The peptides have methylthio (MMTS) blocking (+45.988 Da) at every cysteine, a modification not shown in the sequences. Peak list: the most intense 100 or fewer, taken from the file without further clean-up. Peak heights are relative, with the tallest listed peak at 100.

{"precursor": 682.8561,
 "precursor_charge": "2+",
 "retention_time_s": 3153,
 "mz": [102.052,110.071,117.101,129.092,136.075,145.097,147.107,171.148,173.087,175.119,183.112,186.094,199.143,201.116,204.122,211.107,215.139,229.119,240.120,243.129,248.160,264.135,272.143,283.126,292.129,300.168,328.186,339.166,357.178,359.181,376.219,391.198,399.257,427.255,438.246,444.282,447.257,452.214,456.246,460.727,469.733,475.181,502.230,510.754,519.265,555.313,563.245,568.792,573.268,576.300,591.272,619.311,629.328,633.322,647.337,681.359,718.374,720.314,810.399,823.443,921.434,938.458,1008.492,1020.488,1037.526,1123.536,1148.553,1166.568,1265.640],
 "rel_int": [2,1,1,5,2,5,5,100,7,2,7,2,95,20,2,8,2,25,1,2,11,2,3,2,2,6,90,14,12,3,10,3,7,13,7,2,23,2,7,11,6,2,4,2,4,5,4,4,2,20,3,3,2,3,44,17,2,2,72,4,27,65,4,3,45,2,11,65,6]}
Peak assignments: 248.160 -> y2; 376.219 -> y3; 447.257 -> y4; 576.300 -> y5; 647.337 -> y6; 810.399 -> y7; 938.458 -> y8; 469.733 -> y8²⁺; 1037.526 -> y9; 519.265 -> y9²⁺; 1166.568 -> y10; 1265.640 -> y11; 633.322 -> y11²⁺; 199.143 -> b2; 328.186 -> b3; 427.255 -> b4; 555.313 -> b5; 718.374 -> b6; 629.328 -> y6-H2O; 921.434 -> y8-NH3; 460.727 -> y8-H2O²⁺; 510.754 -> y9-NH3²⁺; 1148.553 -> y10-H2O; 171.148 -> a2; 399.257 -> a4; 211.107 -> internal-VE-H2O; 229.119 -> internal-VE; 264.135 -> internal-QY-CO; 292.129 -> internal-QY; 339.166 -> internal-EVQ-H2O; 357.178 -> internal-EVQ; 391.198 -> internal-VQY; 456.246 -> internal-VEVQ; 136.075 -> imm Y
Match: VVEVQYAEAQTK (prob. 0.99)
PTMs: none; Formula: C60H97N15O21; Bonds covered: 10 of 11; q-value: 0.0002; Neutral mass: 1363.698 Da

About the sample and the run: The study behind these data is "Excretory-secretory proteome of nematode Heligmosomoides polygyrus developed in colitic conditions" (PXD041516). Taxon: Heligmosomoides polygyrus bakeri. L4 larvae collected 6 days post infection, cultured in vitro by sex; excretory-secretory proteins trypsin digested; LC-MS/MS on LTQ Orbitrap Elite (HCD); Mascot search against NCBInr Nematoda. Recorded for this sample: material: excretory-secretory products; time: L4 stage (6 days post infection). Digestion was done with trypsin. MS used: LTQ Orbitrap Elite.